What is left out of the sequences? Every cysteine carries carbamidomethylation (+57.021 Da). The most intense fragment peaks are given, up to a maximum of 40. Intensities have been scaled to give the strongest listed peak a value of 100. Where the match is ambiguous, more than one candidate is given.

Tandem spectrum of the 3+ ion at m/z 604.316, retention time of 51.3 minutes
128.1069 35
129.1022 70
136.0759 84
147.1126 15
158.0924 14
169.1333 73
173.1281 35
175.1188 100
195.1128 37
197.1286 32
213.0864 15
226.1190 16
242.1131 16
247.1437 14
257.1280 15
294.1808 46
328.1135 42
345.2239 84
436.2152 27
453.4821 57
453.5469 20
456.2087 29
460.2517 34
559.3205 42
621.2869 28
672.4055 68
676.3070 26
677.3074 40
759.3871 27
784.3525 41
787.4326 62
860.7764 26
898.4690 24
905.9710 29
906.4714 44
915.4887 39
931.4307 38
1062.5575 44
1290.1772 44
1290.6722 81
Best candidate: PPVPDDKFQDLVDAVR - 99%
Modified residues: none
Formula: C81H127N21O26
Protein's organism: Homo sapiens
Precursor neutral mass: 1809.926 Da
Order taken from the database: P4-D6, A14-V15
Ion assignments: 175.1188 y1 | 345.2239 y3 | 169.1333 internal PV-CO | 672.4055 y6 | 787.4326 y7 | 294.1808 b3 | 1062.5575 y9 | 906.4714 p^2 13C | 328.1135 internal PDD | 559.3205 y5 | 915.4887 y8 | 195.1128 b2 | 460.2517 y4 | 197.1286 internal PV | 456.2087 internal PDDK | 905.9710 p^2 | 621.2869 b6 | 759.3871 y13^2 | 898.4690 y8-NH3 | 213.0864 internal PD | 158.0924 y1-NH3

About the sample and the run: Source organism: Homo sapiens. Sample conditions: health: Merkel cell carcinoma; material: extracellular vesicles (exosomes) from cell culture; strain: MCC13. Peptides were fragmented with HCD.